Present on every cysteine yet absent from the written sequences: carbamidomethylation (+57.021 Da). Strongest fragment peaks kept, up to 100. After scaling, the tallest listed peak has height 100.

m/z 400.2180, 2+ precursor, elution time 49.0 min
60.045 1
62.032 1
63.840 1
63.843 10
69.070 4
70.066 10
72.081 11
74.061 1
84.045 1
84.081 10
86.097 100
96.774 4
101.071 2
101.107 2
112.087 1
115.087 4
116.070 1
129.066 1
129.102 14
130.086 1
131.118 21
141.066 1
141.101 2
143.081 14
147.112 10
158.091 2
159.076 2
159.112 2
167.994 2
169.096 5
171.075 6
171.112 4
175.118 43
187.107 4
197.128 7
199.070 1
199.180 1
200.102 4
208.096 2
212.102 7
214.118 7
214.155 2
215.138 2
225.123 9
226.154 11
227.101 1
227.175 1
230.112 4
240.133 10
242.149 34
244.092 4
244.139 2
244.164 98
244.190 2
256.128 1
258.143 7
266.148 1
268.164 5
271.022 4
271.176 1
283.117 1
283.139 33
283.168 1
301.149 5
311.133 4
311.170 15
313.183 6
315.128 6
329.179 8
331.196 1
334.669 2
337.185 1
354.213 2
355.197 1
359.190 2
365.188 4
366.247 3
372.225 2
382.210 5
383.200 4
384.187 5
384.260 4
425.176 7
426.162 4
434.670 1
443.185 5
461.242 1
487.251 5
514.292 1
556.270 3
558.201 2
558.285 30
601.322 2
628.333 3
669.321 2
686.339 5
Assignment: IQAGADPK
Confidence: 99%
Not ruled out: n/a
PTMs: none | Elemental formula: C34H58N10O12 | Precursor mass error: -2.6 ppm | Share of listed intensity explained: 52% | Cleavages seen: 6 of 7 | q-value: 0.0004 | Measured neutral mass: 798.421 Da | Stretches of unproven order: G4-A5
Labelled peaks: 70.066: imm P; 84.045: imm Q-NH3; 84.081: imm K-NH3; 86.097: imm L/I; 101.071: imm Q; 101.107: imm K; 129.066: internal-AG; 129.102: y1-H2O; 130.086: y1-NH3; 147.112: y1; 200.102: internal-QA; 214.155: a2; 225.123: b2-NH3; 226.154: y2-H2O; 242.149: b2; 244.092: internal-GAD; 244.164: y2; 313.183: b3; 315.128: internal-AGAD; 334.669: y7-H2O(2+); 359.190: y3; 487.251: y5; 556.270: b6; 558.285: y6; 669.321: y7-NH3; 686.339: y7

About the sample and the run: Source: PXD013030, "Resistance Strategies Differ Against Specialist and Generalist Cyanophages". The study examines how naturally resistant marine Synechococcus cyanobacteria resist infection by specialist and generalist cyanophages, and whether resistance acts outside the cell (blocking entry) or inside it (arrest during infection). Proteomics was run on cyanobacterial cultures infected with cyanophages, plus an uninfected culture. Conditions of this sample: organism: Synechococcus; treatment: cyanophage infection. Proteolysis was carried out with trypsin. Acquired on Q Exactive with HCD.